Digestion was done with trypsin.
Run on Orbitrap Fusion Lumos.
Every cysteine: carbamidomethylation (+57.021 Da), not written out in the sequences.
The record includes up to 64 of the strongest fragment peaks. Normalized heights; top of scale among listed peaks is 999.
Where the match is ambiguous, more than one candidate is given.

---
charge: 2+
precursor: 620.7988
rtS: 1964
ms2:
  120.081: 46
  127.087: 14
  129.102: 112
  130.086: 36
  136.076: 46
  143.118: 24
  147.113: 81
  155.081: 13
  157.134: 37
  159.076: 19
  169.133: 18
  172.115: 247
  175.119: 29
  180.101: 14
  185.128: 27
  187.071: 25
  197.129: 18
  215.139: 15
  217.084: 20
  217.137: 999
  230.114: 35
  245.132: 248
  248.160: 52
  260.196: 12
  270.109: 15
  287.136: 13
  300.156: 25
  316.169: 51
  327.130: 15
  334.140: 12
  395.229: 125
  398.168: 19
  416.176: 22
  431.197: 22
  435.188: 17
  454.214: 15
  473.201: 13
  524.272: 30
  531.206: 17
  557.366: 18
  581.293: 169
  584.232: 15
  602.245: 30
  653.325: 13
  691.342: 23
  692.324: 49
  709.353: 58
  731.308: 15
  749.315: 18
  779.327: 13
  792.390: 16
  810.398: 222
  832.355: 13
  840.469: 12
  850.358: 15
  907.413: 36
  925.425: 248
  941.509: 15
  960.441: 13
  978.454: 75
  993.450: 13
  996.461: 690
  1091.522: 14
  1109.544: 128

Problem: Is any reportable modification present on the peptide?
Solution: No, there is none to report.

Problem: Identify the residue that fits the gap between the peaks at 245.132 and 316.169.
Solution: A residue mass of 71.037, that of alanine (A), matches the observed gap of 71.037.

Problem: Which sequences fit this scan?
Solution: MLADTQGEFTK
Confidence: 99%

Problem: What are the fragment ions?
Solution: {"y1 +K": 147.113, "y2 +T": 248.160, "y3 +F": 395.229, "y4 +E": 524.272, "y5 +G": 581.293, "y6 +Q": 709.353, "y7 +T": 810.398, "y8 +D": 925.425, "y9 +A": 996.461, "y10 +L": 1109.544, "b2 +ML": 245.132, "b3 +A": 316.169, "b4 +D": 431.197, "y1-18": 129.102, "y1-17": 130.086, "y6-18": 691.342, "y6-17": 692.324, "y7-18": 792.390, "y8-18": 907.413, "y8-18^2": 454.214, "y9-18": 978.454, "a2": 217.137, "internal LA-28": 157.134, "internal AD-28": 159.076, "internal LA": 185.128, "internal AD": 187.071, "internal DT": 217.084, "internal TQ": 230.114, "internal TQG": 287.136, "internal LAD": 300.156, "internal GEF": 334.140, "internal ADTQ": 416.176, "internal GEFT": 435.188, "imm(F)": 120.081}

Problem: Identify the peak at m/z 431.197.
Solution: m/z 431.197: b4, the first 4 residues (MLAD), charge 1+.

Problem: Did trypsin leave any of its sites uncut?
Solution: No, none.

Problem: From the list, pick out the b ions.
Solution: b2, b3 and b4.